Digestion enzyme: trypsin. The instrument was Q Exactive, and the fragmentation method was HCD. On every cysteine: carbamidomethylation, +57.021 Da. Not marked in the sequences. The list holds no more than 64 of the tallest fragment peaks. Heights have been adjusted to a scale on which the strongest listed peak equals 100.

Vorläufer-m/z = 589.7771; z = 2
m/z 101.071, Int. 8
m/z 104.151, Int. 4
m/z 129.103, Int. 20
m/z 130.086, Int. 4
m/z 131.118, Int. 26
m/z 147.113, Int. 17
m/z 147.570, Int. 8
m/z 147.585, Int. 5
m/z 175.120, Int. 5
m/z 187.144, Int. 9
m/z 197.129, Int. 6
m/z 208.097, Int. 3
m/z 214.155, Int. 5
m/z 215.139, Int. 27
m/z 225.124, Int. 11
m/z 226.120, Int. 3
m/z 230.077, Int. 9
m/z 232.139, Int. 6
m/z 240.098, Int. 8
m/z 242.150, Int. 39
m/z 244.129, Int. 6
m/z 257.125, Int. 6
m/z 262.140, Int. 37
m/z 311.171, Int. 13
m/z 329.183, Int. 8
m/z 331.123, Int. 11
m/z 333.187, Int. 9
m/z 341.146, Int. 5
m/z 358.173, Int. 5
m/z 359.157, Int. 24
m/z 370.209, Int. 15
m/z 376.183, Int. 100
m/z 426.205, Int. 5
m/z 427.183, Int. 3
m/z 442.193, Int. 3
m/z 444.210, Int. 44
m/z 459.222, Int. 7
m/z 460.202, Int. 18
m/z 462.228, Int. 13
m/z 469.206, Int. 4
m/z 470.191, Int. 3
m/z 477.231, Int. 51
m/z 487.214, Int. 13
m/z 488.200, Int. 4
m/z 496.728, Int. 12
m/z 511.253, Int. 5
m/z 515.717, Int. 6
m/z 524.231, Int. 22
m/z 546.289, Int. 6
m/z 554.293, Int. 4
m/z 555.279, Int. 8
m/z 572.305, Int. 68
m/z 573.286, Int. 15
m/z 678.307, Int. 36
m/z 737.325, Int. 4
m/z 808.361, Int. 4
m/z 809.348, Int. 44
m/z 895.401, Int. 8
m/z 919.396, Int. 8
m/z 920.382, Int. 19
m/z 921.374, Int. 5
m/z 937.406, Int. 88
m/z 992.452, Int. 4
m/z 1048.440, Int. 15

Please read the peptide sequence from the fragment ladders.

The neutral mass is 1177.540 Da for the 2+ precursor at m/z 589.7771.

The y series goes from the C-terminus, and its starting value is water plus a proton (19.018):
y1 175.120: +156.102 = R
y2 232.139: +57.019 = G
y3 333.187: +101.048 = T
y4 462.228: +129.041 = E
y6 678.307: +216.079 = a gap, perhaps D + T, or E + S
y7 809.348: +131.041 = M
y8 937.406: +128.058 = Q
Whole peptide (MH+) minus the last y ion: 241.14 = a gap, perhaps L/I + Q

The b series goes from the N-terminus, and its starting value is a proton (1.007):
b2 242.150: +241.143 = a gap, perhaps L/I + Q
b3 370.209: +128.059 = Q

Putting the steps together: {241.143}QM{216.079}ETGR. This is not a full sequence.

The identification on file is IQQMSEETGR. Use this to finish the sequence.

- IQ: calculated 241.143, observed 241.143
- SE: calculated 216.075, observed 216.079
Its calculated mass is 1177.540 Da, and the precursor gives 1177.540.

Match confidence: 99%
Fragment ions: 175.120 is y1+, 232.139 is y2+, 333.187 is y3+, 462.228 is y4+, 678.307 is y6+, 809.348 is y7+, 937.406 is y8+, 469.206 is y8++, 242.150 is b2+, 370.209 is b3+, 919.396 is y8-H2O+, 920.382 is y8-NH3+, 460.202 is y8-H2O++, 1048.440 is y9-NH3+, 524.231 is y9-H2O++, 225.124 is b2-NH3+, 214.155 is a2+, 101.071 is Q immonium